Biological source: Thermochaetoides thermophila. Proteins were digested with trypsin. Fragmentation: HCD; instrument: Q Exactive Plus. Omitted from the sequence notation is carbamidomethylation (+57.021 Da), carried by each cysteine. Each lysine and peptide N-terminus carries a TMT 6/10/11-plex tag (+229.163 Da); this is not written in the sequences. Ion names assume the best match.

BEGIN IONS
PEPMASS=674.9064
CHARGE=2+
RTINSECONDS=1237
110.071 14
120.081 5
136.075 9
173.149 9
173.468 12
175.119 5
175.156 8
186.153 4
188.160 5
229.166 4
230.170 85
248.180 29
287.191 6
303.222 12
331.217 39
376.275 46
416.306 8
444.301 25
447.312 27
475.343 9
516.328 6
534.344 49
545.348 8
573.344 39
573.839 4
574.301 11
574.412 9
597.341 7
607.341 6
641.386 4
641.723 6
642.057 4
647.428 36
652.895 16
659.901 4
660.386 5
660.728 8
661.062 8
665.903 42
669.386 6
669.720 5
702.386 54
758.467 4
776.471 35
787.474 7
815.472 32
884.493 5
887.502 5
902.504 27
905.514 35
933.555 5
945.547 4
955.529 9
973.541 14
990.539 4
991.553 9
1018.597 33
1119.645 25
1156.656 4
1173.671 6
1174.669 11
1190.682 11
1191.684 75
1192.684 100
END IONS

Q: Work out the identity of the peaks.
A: y1 +K = 376.275, y2 +A = 447.312, y3 +S = 534.344, y4 +L = 647.428, y5 +E = 776.471, y6 +E = 905.514, y7 +L = 1018.597, b1 +T = 331.217, b2 +L = 444.301, b3 +E = 573.344, b4 +E = 702.386, b5 +L = 815.472, b6 +S = 902.504, b7 +A = 973.541, y5-H2O = 758.467, y6-H2O = 887.502, b6-H2O = 884.493, b7-H2O = 955.529, a1 = 303.222, a2 = 416.306, a3 = 545.348, a5 = 787.474, a7 = 945.547, precursor-H2O 2+ = 665.903, tag ion = 230.170

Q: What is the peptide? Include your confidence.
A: TLEELSAK
Reliability: confident

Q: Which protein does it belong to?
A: Uncharacterized protein (CTHT_0043130, G0SAQ6, Chaetomium thermophilum), residues 987 to 994.

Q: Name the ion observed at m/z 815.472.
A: The annotation at m/z 815.472 is b5, which stands for the first 5 residues (TLEEL), charge 1+.

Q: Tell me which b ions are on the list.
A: b1, b2, b3, b4, b5, b6 and b7.